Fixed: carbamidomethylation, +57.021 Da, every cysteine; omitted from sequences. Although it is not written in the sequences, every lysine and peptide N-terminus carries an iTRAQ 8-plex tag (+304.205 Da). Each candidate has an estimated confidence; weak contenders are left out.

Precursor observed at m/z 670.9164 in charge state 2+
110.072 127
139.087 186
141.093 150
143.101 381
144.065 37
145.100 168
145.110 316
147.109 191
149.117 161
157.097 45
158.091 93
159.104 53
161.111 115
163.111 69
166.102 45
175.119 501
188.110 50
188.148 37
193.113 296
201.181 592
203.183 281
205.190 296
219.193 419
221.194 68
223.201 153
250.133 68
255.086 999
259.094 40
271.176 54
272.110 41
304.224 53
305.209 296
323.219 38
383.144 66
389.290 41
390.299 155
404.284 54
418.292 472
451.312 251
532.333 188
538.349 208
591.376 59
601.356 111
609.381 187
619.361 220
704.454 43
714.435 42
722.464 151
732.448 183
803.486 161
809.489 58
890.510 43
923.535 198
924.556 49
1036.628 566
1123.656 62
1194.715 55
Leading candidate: INSLASK
ID confidence: high, 99%
Also possible: none close
PTMs: only the fixed ones
Intensity explained: 30%
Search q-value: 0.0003
Organism: Ctenopharyngodon idella
Residues whose order the peaks leave open: none
Matched peaks: y1 (451.31), y2 (538.35), y3 (609.38), y4 (722.46), y5 (809.49), y6 (923.54), b1 (418.29), b2 (532.33), b3 (619.36), b4 (732.45), b5 (803.49), b6 (890.51), y4-H2O (704.45), b3-H2O (601.36), b4-H2O (714.44), a1 (390.30), a3 (591.38), whole tag (305.21)

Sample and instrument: The digest was prepared with trypsin. Spectra were acquired on Q Exactive.